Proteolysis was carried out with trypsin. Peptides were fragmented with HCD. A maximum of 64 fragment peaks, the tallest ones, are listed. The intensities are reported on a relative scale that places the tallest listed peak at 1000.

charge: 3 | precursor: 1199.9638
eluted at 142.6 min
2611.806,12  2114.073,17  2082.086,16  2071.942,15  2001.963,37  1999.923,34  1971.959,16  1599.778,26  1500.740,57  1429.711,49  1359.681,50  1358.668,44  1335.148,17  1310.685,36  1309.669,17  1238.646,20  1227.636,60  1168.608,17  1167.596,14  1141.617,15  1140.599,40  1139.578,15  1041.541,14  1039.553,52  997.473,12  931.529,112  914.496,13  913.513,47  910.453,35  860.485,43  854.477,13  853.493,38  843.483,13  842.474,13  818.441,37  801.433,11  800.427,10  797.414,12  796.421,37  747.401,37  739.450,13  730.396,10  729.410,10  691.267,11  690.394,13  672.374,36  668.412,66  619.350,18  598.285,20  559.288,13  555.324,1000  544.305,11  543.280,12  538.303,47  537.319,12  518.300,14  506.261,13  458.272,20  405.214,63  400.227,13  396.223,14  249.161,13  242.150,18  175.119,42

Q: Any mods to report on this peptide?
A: No.

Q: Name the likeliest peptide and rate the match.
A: YIQITAGLAPGAGLSDVVNSAVAAMSTGENALPPSVR (confidence 99%)

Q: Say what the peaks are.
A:
y5 555.324
b9 931.529
y6 668.412
b3 405.214
y12 1227.636
y15 1500.740
y10 1039.553
y13 M+1 1359.681
y14 1429.711
b9-H2O 913.513
y5-NH3 538.303
y13 1358.668
b8 860.485
y1 175.119
y11 1140.599
y8 853.493
b7 747.401
b6-H2O 672.374
y4 458.272
internal-IQ 242.150
b5 619.350
b4 518.300
internal-NALP 396.223
y7 739.450
a2 249.161
b8-H2O M+1 843.483
b9-NH3 914.496
b8-H2O 842.474
b6 690.394
y5-H2O 537.319
y16++ 800.427

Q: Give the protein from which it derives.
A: Efflux transporter (nolG, Q6MIU0, Bdellovibrio bacteriovorus), residues 818 to 854.

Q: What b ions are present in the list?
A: b3, b4, b5, b6, b7, b8 and b9.